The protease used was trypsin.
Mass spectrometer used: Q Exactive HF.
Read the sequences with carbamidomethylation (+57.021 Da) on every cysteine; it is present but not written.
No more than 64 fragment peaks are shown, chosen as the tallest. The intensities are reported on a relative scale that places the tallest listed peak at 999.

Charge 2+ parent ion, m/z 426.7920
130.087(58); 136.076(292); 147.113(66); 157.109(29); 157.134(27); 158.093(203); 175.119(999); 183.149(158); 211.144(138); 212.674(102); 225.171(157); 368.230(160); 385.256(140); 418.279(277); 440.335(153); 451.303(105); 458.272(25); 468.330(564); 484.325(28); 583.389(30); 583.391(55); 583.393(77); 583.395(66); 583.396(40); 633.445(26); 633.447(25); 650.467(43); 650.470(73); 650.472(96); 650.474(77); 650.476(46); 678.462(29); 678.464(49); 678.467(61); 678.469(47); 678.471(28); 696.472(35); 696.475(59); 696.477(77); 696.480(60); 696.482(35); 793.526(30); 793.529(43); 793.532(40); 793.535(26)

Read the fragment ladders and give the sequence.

The uncharged mass of the precursor at m/z 426.7920 (2+) is 851.569 Da.

y ladder, read from the C-terminal end, beginning with water plus a proton (19.018):
y1 175.119: +156.101 = R
y3 385.256: +210.137 = a gap that fits L/I + P (order open)
y4 484.325: +99.069 = V
y5 583.393: +99.068 = V
y6 696.477: +113.084 = L/I
Last y -> MH+ (whole peptide): 156.10 = R

b ladder from the N-terminus, baseline proton = 1.007:
b? 468.330: +467.323 = a stretch of undetermined residues
b? 678.467: +210.137 = a gap that fits L/I + P (order open)
Last b ion to whole peptide (MH+, less water): 156.10 = R

Combined: RLVV{210.137}R. These steps give only the mass of each gap. Read L as L or I.

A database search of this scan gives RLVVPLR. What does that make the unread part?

210.137: PL, 210.137 by calculation
Its calculated mass is 851.571 Da, and the precursor gives 851.569.

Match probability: 99%
Fragment ions: 157.11 y1-H2O; 158.09 y1-NH3; 175.12 y1; 183.15 int. PL-CO; 211.14 int. PL; 368.23 y3-NH3; 385.26 y3; 418.28 precursor-NH3 2+; 440.34 a4; 451.30 b4-NH3; 468.33 b4; 484.33 y4; 583.39 y5; 650.47 a6; 678.47 b6; 696.48 y6